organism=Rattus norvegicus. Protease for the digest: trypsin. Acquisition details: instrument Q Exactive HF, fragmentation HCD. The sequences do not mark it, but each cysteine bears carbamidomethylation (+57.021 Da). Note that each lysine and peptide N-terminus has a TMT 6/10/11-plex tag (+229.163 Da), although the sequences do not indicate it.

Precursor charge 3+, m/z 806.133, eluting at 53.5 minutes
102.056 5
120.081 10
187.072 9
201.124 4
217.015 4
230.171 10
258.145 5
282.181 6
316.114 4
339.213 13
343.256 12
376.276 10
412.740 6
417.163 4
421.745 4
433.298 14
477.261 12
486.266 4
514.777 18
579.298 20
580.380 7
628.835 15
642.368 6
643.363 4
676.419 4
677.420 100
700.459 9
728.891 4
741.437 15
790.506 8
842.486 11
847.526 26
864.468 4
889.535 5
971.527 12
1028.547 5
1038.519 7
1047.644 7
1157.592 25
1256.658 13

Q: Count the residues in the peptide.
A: Length: 19 residues.

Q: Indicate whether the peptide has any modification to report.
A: The answer is no.

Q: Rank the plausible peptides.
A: LPSDVTEGEVISLGLPFGK (firm)

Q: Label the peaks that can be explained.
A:
102.06 → Imm-E
120.08 → Imm-F
187.07 → internal-EG
201.12 → internal-VT
230.17 → whole tag
258.15 → internal-SLG
316.11 → internal-EGE
339.21 → y4++
343.26 → b1
376.28 → y1
417.16 → internal-TEGE
433.30 → y2
642.37 → b4
677.42 → y4
741.44 → b5
790.51 → y5
842.49 → b6
847.53 → y6
971.53 → b7
1028.55 → b8
1047.64 → y8
1157.59 → b9
1256.66 → b10

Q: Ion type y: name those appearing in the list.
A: y1, y2, y4, y5, y6 and y8.